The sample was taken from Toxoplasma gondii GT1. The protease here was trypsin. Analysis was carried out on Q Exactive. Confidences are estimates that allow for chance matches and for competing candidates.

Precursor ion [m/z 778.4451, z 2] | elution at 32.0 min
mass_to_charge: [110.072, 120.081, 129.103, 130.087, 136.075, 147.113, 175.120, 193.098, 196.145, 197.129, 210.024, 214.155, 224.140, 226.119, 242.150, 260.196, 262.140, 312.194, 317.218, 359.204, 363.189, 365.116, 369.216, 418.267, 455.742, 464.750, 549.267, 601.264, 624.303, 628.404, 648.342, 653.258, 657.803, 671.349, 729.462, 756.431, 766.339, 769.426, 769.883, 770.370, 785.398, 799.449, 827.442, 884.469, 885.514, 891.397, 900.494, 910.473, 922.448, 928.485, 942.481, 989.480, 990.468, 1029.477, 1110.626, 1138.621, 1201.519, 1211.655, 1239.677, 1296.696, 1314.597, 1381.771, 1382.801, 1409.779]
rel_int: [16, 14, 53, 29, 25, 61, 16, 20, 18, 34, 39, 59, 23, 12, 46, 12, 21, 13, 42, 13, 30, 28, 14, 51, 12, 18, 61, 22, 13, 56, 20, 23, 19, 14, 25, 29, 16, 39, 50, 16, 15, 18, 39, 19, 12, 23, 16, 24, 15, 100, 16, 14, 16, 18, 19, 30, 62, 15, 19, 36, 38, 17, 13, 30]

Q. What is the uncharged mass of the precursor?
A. Applying (m/z − 1.00728) × 2 yields 1554.876 Da.

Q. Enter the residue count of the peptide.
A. Its length is 15 residues.

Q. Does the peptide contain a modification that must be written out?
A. Modifications to report: none.

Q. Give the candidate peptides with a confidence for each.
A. RNEASLGVTPLTGLK (0.99)

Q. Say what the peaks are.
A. y1-H2O (129.10); y1-NH3 (130.09); y1 (147.11); y2 (260.20); int TPL (312.19); y3 (317.22); int PLTG (369.22); y4 (418.27); b9-H2O 2+ (455.74); b9 2+ (464.75); y6 (628.40); b6 (671.35); y7 (729.46); precursor-H2O 2+ (769.43); a8 (799.45); b8 (827.44); a9 (900.49); b9-H2O (910.47); b9 (928.49); a11 (1110.63); b11 (1138.62); b12 (1239.68); b13 (1296.70); y14-H2O (1381.77); b14 (1409.78)
Probably co-isolated: QLIGDDEHVWTDK/2 at m/z 778.37, with b2 (242.15); y2 (262.14); y3 (363.19); y4 (549.27); y5 (648.34); y6 (785.40); y10 (1201.52); y11 (1314.60)